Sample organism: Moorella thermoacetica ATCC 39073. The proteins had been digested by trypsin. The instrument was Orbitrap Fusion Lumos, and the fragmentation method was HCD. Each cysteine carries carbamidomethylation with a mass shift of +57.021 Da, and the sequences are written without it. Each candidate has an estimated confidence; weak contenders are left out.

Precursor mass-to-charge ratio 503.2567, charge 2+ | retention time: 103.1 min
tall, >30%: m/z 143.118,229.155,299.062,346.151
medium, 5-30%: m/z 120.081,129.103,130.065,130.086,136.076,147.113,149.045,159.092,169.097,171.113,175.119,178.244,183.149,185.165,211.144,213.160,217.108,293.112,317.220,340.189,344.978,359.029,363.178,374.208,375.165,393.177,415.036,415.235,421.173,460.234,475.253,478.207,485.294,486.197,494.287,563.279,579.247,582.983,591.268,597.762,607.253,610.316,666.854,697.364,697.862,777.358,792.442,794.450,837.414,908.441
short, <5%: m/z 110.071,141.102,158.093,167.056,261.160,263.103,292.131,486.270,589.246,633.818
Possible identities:
- AVEAGYWPL, possible
Precursor neutral mass: 1004.499 Da
Assignments:
136.076,immonium Y
143.118,a2
159.092,immonium W
171.113,b2
211.144,y2-H2O
229.155,y2
292.131,int AGY
415.235,y3
421.173,int EAGY
478.207,int AGYW
777.358,b7